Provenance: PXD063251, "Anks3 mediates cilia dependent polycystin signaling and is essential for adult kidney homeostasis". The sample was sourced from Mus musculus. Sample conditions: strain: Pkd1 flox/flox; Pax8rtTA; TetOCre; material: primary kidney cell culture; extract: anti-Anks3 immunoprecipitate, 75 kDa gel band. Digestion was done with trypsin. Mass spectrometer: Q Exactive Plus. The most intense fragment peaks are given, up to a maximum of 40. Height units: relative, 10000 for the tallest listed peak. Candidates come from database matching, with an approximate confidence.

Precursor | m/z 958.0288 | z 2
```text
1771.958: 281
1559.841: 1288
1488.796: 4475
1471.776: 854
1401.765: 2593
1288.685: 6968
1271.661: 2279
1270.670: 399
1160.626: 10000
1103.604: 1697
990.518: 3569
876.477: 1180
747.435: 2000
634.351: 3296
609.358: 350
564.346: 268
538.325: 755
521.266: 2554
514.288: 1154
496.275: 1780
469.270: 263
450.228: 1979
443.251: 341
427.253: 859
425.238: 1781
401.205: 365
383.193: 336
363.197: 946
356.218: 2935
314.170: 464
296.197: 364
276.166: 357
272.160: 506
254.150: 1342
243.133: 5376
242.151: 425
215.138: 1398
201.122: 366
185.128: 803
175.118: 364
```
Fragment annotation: 175.12 -> y1 | 276.17 -> y2 | 363.20 -> y3 | 450.23 -> y4 | 521.27 -> y5 | 634.35 -> y6 | 747.44 -> y7 | 876.48 -> y8 | 990.52 -> y9 | 1103.60 -> y10 | 1160.63 -> y11 | 1288.69 -> y12 | 1401.77 -> y13 | 1488.80 -> y14 | 1559.84 -> y15 | 243.13 -> b2 | 356.22 -> b3 | 427.25 -> b4 | 514.29 -> b5 | 1270.67 -> y12-H2O | 1271.66 -> y12-NH3 | 1471.78 -> y14-NH3 | 496.28 -> b5-H2O | 609.36 -> b6-H2O | 215.14 -> a2 | 185.13 -> int LA | 201.12 -> int SL | 242.15 -> int LQ | 254.15 -> int LAS-H2O | 272.16 -> int LAS | 314.17 -> int ELA | 401.21 -> int ELAS
What it could be:
* LELASLQGLNEILASSTR (near certain, 99%)
PTMs: none
Chemical formula: C82H143N23O29
Calculated monoisotopic mass: 1914.0422 Da
Bond coverage: 16 of 17
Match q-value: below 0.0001
From protein: DnaJ homolog subfamily C member 2 (Dnajc2, P54103)
Protein positions: 387-404
Protein's organism: Mus musculus
Order not fixed by the main ion series: L1-E2